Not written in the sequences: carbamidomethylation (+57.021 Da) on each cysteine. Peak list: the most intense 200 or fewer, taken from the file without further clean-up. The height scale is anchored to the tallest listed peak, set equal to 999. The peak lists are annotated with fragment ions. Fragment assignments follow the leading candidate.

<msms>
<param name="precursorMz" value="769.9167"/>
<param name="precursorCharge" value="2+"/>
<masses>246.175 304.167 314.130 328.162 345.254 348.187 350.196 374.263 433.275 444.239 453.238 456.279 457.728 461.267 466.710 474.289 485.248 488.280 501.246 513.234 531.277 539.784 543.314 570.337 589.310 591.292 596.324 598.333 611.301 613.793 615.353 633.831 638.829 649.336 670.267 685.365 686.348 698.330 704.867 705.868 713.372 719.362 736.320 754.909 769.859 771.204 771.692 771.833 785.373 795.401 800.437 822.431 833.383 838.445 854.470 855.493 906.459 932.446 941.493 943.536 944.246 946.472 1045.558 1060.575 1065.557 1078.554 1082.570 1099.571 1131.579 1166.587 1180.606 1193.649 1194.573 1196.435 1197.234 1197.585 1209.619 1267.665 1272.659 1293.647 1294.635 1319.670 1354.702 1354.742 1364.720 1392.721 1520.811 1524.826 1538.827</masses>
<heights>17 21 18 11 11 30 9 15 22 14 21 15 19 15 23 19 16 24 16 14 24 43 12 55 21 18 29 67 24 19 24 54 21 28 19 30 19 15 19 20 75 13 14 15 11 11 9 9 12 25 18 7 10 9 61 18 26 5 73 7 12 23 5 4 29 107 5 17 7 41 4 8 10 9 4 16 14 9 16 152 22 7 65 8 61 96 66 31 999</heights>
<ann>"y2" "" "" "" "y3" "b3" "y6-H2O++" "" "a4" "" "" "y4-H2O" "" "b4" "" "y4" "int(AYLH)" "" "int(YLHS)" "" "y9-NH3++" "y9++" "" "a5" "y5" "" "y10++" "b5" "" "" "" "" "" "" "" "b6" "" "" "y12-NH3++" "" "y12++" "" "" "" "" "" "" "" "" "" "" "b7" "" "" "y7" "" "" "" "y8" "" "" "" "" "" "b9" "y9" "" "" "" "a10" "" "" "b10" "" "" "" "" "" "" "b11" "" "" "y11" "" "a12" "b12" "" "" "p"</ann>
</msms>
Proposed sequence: LAYLHSHKDEVVK
Probability: 99%
Other contenders: none
Modifications: none; Monoisotopic mass: 1537.8253 Da; Mass error: -4.2 ppm; Explained intensity: 70%; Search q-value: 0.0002; Protein: Ras GTPase-activating-like protein IQGAP1 (Iqgap1, Q9JKF1); Position in protein: 799-811; Organism: Mus musculus; Order not fixed by the main ion series: none

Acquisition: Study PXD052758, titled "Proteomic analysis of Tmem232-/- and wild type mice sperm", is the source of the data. Taxonomy: Mus musculus. The sample: material: sperm from caudal epididymis; time: 8 weeks old; multiplexed genotypes: Tmem232 knockout and wild type. Proteins were subjected to digestion with trypsin. Instrument of acquisition: timsTOF Pro. Processing: isotope clusters collapsed and converted to charge 1; other peaks left as measured.